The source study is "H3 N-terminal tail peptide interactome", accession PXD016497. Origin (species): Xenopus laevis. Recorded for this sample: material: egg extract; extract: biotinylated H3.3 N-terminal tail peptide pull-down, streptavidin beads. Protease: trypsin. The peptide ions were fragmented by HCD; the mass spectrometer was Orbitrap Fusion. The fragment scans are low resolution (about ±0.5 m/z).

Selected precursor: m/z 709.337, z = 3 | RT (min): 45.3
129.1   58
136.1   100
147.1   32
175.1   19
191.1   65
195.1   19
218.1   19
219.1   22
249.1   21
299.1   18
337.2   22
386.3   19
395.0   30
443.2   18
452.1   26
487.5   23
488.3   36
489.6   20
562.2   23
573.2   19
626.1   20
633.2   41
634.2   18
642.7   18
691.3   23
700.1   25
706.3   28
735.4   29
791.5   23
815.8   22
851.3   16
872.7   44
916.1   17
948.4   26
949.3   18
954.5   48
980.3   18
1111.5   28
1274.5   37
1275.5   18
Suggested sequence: AFYYLGHYYSEVAGDKSR
Certainty: 0.99
Runners-up: none
Intensity explained: 48%
Backbone bonds with an ion: 9 of 17
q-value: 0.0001
Stretches of unproven order: A1-F2, L5-G6, S10-A13, G14-S17
Ion assignments: y1 = 175.1 | y5 = 562.2 | y9 = 948.4 | y10 = 1111.5 | y11 = 1274.5 | y12++ = 706.3 | y14++ = 791.5 | y15++ = 872.7 | y16++ = 954.5 | b2 = 219.1 | a2 = 191.1 | y6 or b10++ = 633.2 | imm(Y) = 136.1 | y9 13C = 949.3 | y11 13C = 1275.5